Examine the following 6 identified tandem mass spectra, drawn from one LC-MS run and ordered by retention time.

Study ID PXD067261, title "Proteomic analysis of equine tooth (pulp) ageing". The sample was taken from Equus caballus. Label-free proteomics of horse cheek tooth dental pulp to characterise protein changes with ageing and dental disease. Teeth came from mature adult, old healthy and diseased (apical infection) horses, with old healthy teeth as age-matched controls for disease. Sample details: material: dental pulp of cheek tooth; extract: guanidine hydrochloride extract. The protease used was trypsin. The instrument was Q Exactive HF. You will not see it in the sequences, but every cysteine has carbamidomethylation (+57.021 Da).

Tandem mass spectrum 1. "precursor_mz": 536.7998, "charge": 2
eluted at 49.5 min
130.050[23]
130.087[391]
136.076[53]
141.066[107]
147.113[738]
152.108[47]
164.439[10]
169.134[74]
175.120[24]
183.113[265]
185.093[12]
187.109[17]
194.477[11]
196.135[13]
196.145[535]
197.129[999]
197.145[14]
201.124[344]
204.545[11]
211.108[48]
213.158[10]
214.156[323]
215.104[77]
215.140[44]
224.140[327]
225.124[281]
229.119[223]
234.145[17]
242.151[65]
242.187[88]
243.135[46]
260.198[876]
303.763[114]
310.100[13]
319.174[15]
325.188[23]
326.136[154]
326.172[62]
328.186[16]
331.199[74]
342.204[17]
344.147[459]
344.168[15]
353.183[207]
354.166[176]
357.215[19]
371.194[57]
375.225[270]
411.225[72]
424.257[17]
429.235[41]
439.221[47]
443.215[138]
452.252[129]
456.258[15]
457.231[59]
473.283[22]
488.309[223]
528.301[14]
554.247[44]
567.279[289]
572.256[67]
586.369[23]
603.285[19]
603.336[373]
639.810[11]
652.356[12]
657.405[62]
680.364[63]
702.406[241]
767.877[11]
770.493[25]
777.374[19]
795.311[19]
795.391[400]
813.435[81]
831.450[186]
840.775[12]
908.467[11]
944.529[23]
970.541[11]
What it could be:
#1 QLEVDIDIK (prob. 99%)
Molecular formula: C47H81N11O17; Share of listed intensity explained: 71%; Backbone bonds with an ion: 8 of 8; From protein: Fibrinogen alpha chain (FGA, A0A3Q2HTG2); Position in protein: 165-173; Organism: Equus caballus
Matched peaks: 130.087 = y1-NH3 | 147.113 = y1 | 187.109 = int VD-CO | 201.124 = int EV-CO | 211.108 = int EV-H2O | 214.156 = a2 | 215.104 = int VD | 215.140 = int LE-CO | 224.140 = b2-H2O | 225.124 = b2-NH3 | 229.119 = int EV | 242.151 = b2 | 242.187 = y2-H2O | 243.135 = int LE | 260.198 = y2 | 326.136 = int EVD-H2O | 328.186 = int VDI | 342.204 = int LEV | 344.147 = int EVD | 353.183 = b3-H2O | 354.166 = b3-NH3 | 357.215 = y3-H2O | 371.194 = b3 | 375.225 = y3 | 443.215 = int VDID | 452.252 = b4-H2O | 457.231 = int LEVD | 488.309 = y4 | 567.279 = b5-H2O | 603.336 = y5 | 680.364 = b6-H2O | 702.406 = y6 | 795.391 = b7-H2O | 813.435 = y7-H2O | 831.450 = y7 | 908.467 = b8-H2O | 944.529 = y8

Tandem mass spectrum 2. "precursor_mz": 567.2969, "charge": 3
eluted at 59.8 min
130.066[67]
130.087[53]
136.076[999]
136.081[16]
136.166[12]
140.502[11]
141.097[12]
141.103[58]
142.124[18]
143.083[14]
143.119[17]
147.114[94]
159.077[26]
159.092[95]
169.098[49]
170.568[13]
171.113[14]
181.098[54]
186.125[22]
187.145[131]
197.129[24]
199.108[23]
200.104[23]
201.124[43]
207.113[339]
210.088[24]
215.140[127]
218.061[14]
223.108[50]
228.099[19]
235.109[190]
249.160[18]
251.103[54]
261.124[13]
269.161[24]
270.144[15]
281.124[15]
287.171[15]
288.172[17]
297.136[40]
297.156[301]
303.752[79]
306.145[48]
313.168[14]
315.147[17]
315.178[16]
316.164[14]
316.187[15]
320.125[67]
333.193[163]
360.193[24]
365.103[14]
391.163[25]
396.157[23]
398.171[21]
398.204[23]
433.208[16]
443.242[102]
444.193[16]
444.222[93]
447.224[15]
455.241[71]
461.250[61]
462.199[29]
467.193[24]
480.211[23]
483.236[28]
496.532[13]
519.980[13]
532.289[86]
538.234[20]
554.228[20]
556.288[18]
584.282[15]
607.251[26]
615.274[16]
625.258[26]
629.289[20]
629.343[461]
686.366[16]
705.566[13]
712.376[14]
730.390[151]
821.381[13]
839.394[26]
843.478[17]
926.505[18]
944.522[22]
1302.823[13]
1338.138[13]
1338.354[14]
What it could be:
#1 YAASSYLTLTPAQWK (prob. 99%)
Molecular formula: C80H118N18O23; Share of listed intensity explained: 80%; Backbone bonds with an ion: 11 of 14; From protein: Immmunoglobulin lambda light chain variable region (IGL, A0A0A1E6L5); Position in protein: 196-210; Organism: Equus caballus
Matched peaks: 130.087 = y1-NH3 | 136.076 = immonium Y | 141.103 = int PA-CO | 143.083 = int AA | 147.114 = y1 | 159.077 = int AS | 159.092 = immonium W | 169.098 = int PA | 171.113 = int TP-CO | 181.098 = int TP-H2O | 187.145 = int LT-CO | 197.129 = int LT-H2O | 199.108 = int TP | 200.104 = int AQ | 207.113 = a2 | 215.140 = int LT | 223.108 = int SY-CO | 235.109 = b2 | 251.103 = int SY | 270.144 = int TPA | 297.156 = int PAQ | 306.145 = b3 | 315.147 = int QW | 315.178 = y5++ | 316.164 = y2-NH3 | 316.187 = int TLT | 333.193 = y2 | 398.204 = int TPAQ | 443.242 = y3-H2O | 444.222 = y3-NH3 | 461.250 = y3 | 462.199 = b5-H2O | 480.211 = b5 | 483.236 = int PAQW | 532.289 = y4 | 625.258 = b6-H2O | 629.343 = y5 | 712.376 = y6-H2O | 730.390 = y6 | 839.394 = b8-H2O | 843.478 = y7 | 926.505 = y8-H2O | 944.522 = y8

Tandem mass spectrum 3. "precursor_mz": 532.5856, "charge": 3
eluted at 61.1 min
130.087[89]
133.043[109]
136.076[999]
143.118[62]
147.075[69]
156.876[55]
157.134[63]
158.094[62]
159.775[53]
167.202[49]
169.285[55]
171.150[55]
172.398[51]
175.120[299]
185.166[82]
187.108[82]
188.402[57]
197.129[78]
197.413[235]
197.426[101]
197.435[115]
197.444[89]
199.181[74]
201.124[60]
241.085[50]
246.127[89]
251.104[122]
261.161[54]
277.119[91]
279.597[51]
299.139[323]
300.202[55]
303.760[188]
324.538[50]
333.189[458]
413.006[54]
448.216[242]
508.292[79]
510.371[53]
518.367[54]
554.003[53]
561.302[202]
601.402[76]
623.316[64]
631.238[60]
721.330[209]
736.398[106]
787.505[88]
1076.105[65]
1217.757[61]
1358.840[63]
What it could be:
#1 QEDFELLCLDGTR (prob. 90%)
Molecular formula: C67H106N18O25S; Share of listed intensity explained: 28%; Backbone bonds with an ion: 5 of 12; From protein: Lactotransferrin (LTF, O77811); Position in protein: 572-584; Organism: Equus caballus
Matched peaks: 133.043 = immonium C(cam) | 158.094 = y1-NH3 | 175.120 = y1 | 241.085 = b2-NH3 | 333.189 = y3 | 448.216 = y4 | 561.302 = y5 | 631.238 = b5-H2O | 721.330 = y6

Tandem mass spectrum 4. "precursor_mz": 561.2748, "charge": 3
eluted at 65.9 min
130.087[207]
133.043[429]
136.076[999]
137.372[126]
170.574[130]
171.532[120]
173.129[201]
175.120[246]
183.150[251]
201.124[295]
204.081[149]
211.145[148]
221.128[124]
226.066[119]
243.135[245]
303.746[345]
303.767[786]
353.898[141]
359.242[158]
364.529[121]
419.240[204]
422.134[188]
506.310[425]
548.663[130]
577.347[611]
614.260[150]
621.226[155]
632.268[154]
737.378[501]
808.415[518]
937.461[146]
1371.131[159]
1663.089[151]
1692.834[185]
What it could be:
#1 CSSSPLLEACAFLRA (prob. 99%)
Molecular formula: C71H116N20O23S2; Share of listed intensity explained: 36%; Backbone bonds with an ion: 8 of 14; From protein: Lactotransferrin (LTF, O77811); Position in protein: 681-695; Organism: Equus caballus
Matched peaks: 133.043 = a1 | 359.242 = y3 | 422.134 = b4 | 506.310 = y4 | 577.347 = y5 | 614.260 = b6-H2O | 632.268 = b6 | 737.378 = y6 | 808.415 = y7 | 937.461 = y8

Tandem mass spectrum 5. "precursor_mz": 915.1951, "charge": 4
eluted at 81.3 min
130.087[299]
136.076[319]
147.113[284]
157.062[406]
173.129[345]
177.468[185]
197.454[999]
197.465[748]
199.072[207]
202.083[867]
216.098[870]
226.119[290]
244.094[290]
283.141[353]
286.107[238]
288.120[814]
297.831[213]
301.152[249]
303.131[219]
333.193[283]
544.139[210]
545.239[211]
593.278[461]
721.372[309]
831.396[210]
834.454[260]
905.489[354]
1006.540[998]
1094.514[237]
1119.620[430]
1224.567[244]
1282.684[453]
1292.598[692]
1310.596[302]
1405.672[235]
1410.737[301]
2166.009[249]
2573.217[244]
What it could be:
#1 NSVNELSHNVESISQSSSSNFQYITALKEMWK (prob. 90%)
Molecular formula: C158H245N43O55S; Share of listed intensity explained: 61%; Backbone bonds with an ion: 14 of 31; From protein: Fibrinogen beta chain (FGB, F6PH38); Position in protein: 129-160; Organism: Equus caballus
Matched peaks: 130.087 = y1-NH3 | 136.076 = immonium Y | 147.113 = y1 | 202.083 = b2 | 216.098 = int SQ | 244.094 = int NE | 283.141 = b3-H2O | 301.152 = b3 | 303.131 = int SQS | 333.193 = y2 | 593.278 = y4 | 721.372 = y5 | 834.454 = y6 | 905.489 = y7 | 1006.540 = y8 | 1094.514 = b10 | 1119.620 = y9 | 1282.684 = y10 | 1292.598 = b12-H2O | 1310.596 = b12 | 1405.672 = b13-H2O | 1410.737 = y11

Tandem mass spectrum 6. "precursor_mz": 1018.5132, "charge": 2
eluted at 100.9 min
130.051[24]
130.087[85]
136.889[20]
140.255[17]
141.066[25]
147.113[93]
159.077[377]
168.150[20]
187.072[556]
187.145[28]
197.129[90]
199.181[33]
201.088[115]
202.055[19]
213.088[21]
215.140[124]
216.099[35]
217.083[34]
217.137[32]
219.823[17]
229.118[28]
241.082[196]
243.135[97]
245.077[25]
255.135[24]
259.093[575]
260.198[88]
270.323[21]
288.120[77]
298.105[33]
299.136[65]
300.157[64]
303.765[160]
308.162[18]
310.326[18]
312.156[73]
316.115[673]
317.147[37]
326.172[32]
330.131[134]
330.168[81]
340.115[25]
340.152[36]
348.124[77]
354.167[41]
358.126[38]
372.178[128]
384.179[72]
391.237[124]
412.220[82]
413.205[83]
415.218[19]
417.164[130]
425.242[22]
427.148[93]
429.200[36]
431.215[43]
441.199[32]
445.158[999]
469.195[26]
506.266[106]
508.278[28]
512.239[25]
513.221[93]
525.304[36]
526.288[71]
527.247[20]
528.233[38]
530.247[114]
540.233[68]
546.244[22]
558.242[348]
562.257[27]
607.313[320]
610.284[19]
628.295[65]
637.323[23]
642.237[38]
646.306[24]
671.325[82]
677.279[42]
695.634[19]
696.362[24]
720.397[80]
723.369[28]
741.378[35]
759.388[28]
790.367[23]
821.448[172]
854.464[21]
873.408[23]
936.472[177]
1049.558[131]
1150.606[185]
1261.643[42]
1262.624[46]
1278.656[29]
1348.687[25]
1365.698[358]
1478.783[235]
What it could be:
#1 DAEEIISQTIDTITDMIK (prob. 99%)
Molecular formula: C86H146N20O34S; Share of listed intensity explained: 80%; Backbone bonds with an ion: 16 of 17; From protein: Collagen alpha-1(VI) chain (COL6A1, A0A3Q2KM06); Position in protein: 223-240; Organism: Equus caballus
Matched peaks: 130.087 = y1-NH3 | 147.113 = y1 | 159.077 = a2 | 187.072 = b2 | 187.145 = int TI-CO | 197.129 = int TI-H2O | 201.088 = int AE | 215.140 = int TI | 216.099 = int SQ | 217.083 = int DT | 229.118 = int ID | 241.082 = int EE-H2O | 243.135 = int EI | 259.093 = int EE | 260.198 = y2 | 288.120 = a3 | 298.105 = b3-H2O | 299.136 = int SQT-H2O | 312.156 = int TID-H2O | 316.115 = b3 | 317.147 = int SQT | 330.131 = int AEE | 330.168 = int TID | 348.124 = int TDM | 354.167 = int EEI-H2O | 372.178 = int EEI | 391.237 = y3 | 417.164 = a4 | 427.148 = b4-H2O | 431.215 = int TIDT | 445.158 = b4 | 506.266 = y4 | 530.247 = a5 | 540.233 = b5-H2O | 558.242 = b5 | 607.313 = y5 | 671.325 = b6 | 720.397 = y6 | 821.448 = y7 | 936.472 = y8 | 1049.558 = y9 | 1150.606 = y10 | 1261.643 = y11-NH3 | 1278.656 = y11 | 1365.698 = y12 | 1478.783 = y13